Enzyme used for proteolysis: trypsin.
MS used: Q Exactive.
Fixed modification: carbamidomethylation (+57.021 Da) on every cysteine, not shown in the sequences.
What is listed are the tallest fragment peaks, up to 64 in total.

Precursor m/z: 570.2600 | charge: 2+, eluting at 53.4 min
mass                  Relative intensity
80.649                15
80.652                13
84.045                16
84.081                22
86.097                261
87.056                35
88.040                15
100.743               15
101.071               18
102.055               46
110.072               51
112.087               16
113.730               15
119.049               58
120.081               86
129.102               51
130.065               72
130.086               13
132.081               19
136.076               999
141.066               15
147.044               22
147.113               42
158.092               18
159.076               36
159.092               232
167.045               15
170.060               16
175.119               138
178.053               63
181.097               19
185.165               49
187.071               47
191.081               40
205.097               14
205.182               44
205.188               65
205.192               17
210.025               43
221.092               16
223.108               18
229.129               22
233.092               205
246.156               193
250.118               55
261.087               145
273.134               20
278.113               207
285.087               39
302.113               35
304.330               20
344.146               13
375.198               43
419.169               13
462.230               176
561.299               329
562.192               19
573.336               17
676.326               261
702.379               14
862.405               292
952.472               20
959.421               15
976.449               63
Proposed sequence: YNWDVSEAR
Confidence: 0.99
Mods: none
Monoisotopic mass: 1138.5043 Da
Precursor mass error: +1.0 ppm
Explained intensity: 67%
Bonds covered: 8 of 8
Neutral mass: 1138.505 Da
Residues whose order the peaks leave open: none
What each peak is:
- y1, 175.119
- y2, 246.156
- y3, 375.198
- y4, 462.230
- y5, 561.299
- y6, 676.326
- y7, 862.405
- y8, 976.449
- b2, 278.113
- y1-NH3, 158.092
- y2-NH3, 229.129
- y4-NH3^2, 223.108
- y8-NH3, 959.421
- b2-NH3, 261.087
- b4-NH3, 562.192
- a2, 250.118
- WD internal, 302.113
- imm E-H2O, 84.045
- imm N, 87.056
- imm D, 88.040
- imm E, 102.055
- imm R-NH3, 112.087
- imm Y, 136.076
- imm W, 159.092